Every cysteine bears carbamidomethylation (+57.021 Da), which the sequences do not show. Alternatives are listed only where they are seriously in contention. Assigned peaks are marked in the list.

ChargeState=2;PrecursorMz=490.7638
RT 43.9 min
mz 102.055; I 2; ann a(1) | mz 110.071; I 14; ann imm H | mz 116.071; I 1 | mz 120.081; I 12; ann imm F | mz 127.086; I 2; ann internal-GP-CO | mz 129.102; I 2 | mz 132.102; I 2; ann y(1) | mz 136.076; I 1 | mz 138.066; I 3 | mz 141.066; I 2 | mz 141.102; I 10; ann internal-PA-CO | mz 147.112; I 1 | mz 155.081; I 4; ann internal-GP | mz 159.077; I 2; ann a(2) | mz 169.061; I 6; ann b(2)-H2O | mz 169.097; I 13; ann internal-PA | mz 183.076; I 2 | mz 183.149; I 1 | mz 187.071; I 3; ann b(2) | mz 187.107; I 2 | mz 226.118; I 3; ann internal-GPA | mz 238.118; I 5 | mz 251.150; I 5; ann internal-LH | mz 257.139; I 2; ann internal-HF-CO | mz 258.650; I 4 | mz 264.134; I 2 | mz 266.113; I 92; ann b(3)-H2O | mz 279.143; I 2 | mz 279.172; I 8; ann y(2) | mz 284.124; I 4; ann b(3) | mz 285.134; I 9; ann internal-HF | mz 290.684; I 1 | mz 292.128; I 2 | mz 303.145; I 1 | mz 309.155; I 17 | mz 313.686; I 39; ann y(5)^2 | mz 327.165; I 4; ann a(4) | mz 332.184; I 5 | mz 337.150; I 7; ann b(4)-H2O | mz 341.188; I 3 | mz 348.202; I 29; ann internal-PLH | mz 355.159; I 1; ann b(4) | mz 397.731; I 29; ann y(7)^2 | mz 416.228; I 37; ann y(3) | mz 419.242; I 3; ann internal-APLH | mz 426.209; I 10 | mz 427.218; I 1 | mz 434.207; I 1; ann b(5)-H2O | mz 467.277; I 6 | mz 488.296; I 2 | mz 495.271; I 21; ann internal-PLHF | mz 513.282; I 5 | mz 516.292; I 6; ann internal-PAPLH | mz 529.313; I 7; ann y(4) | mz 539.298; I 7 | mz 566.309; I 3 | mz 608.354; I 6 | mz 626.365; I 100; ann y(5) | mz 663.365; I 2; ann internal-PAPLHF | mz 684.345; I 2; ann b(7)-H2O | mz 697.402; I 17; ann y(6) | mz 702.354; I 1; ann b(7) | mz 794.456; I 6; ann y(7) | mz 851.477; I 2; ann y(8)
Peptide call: EGPAPLHFL [0.99]
Modified residues: none
Error: +0.3 ppm
Intensity explained: 84%
Neutral mass: 979.513 Da
Order not fixed by the main ion series: none

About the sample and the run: Recorded for this sample: run type: standard; material: synthetic tryptic peptide pool. Fragmentation was carried out by HCD, with Orbitrap Fusion ETD as the instrument. The peptides are synthetic standards.